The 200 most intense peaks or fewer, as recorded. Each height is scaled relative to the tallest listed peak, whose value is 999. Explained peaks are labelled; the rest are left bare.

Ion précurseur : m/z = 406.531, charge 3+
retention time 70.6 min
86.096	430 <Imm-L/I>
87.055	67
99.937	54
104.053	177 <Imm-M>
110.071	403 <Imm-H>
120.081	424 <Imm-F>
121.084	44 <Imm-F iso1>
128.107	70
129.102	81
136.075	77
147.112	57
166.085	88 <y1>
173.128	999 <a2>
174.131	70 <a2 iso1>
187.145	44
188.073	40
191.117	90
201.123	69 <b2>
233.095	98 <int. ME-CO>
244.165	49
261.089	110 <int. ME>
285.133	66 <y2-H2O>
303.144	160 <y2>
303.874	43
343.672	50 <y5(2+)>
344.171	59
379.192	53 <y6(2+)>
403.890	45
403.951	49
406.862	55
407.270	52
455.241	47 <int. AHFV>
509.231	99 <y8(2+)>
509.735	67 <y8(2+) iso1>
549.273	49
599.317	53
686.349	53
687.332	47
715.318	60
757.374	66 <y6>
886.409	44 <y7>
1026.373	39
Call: SIMEAHFVHF
Reliability: 99%
PTMs: none
Bond coverage: 6 of 9
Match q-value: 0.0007
Measured neutral mass: 1216.571 Da
Cleavage: one end was not made by the enzyme

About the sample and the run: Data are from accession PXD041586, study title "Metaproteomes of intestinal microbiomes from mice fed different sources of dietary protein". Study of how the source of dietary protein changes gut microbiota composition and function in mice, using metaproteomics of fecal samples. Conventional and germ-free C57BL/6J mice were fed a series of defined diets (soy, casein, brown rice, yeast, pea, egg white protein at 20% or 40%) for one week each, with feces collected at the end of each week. Conditions of this sample: strain: C57BL/6J; material: feces; treatment: 20% casein protein diet. Digestion was done with trypsin. Instrument: Q Exactive HF; fragmentation: HCD.